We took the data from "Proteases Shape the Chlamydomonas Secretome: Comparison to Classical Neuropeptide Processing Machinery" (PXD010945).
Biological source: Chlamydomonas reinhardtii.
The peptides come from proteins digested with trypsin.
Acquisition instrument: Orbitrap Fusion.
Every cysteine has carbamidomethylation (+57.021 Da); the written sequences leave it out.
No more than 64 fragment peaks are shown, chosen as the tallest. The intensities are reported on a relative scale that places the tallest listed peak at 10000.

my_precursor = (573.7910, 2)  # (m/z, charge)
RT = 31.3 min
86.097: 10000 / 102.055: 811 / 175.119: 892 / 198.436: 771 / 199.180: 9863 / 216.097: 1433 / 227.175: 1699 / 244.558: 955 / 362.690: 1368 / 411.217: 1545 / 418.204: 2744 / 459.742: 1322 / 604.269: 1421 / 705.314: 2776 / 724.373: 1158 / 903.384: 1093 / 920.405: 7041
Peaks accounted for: imm(L/I) 86.097 | imm(E) 102.055 | y1 175.119 | a2 199.180 | TN internal 216.097 | b2 227.175 | y3 418.204 | y5 604.269 | y6 705.314 | y8-NH3 903.384 | y8 920.405
Assignment: LITNTADNER (confident, 99%)
Theoretical neutral mass: 1145.5677 Da
Mass error: -0.2 ppm
Bond coverage: 5 of 9
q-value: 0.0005